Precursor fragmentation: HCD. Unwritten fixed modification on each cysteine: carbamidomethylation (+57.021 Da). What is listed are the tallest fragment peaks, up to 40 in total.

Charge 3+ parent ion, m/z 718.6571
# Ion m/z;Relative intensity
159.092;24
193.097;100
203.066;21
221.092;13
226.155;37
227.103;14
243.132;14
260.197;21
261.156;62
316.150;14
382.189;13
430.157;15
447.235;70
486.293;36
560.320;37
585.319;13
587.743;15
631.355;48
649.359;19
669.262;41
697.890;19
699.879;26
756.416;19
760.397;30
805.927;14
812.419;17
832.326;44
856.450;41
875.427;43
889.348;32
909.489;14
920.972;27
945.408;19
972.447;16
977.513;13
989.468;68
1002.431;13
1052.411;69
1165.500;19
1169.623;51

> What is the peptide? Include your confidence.
GYPFHDGDYLNDEALWNK
Confidence: 0.98

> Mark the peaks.
imm(W) 159.09, a2 193.10, b2 221.09, y2 261.16, int(PFH) 382.19, int(NDEA) 430.16, y3 447.24, y4 560.32, y5 631.36, int(PFHDGD) 669.26, y6 760.40, y7 875.43, b8 889.35, y8-NH3 972.45, y8 989.47, b9 1052.41, b10 1165.50